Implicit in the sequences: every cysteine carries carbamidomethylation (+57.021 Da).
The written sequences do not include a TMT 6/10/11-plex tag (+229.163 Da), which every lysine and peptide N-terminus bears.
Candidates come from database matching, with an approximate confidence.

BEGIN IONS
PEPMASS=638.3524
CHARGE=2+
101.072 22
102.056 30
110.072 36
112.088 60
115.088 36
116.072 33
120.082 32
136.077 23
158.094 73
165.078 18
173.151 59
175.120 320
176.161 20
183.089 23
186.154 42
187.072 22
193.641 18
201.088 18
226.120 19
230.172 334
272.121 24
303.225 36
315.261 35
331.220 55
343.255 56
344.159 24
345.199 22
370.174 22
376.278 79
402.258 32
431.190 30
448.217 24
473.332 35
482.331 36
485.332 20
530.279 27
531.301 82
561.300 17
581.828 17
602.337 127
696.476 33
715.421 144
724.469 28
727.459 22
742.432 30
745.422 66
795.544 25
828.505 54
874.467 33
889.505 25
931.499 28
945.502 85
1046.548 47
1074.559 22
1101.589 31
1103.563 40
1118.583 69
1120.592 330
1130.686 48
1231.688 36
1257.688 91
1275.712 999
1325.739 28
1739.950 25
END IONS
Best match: TAEALLSGER
How sure: fairly confident
Elemental formula: C51[13C]4H95N14[15N]O19
Monoisotopic mass: 1274.7033 Da
Protein match: NADH-quinone oxidoreductase (nuoG, Q0KCS4)
Taxon: Cupriavidus necator
Observed mass: 1274.690 Da
Order not shown by the fragments: S7-E9
Fragment matches: 175.120 (y1) | 448.217 (y4) | 561.300 (y5) | 745.422 (y7) | 874.467 (y8) | 945.502 (y9) | 331.220 (b1) | 402.258 (b2) | 531.301 (b3) | 602.337 (b4) | 715.421 (b5) | 828.505 (b6) | 158.094 (y1-NH3) | 344.159 (y3-NH3) | 431.190 (y4-NH3) | 303.225 (a1) | 1275.712 (precursor) | 102.056 (immonium E) | 112.088 (immonium R-NH3) | 230.172 (intact tag)

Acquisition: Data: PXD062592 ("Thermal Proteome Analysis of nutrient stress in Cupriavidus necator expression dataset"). The sample comes from Cupriavidus necator H16. Cells lysed in urea or heated over a 30–100 °C gradient then lysed; tryptic digestion, TMT-10plex labelling for thermal profiling; nano-LC C18, 300 min gradient; Q Exactive positive mode, top-12 DDA HCD; MaxQuant search. Recorded for this sample: strain: H16; material: cells. Proteins were digested with trypsin. Which instrument? Q Exactive. Where isotope peaks gave a fragment's charge, it was converted to its singly charged m/z.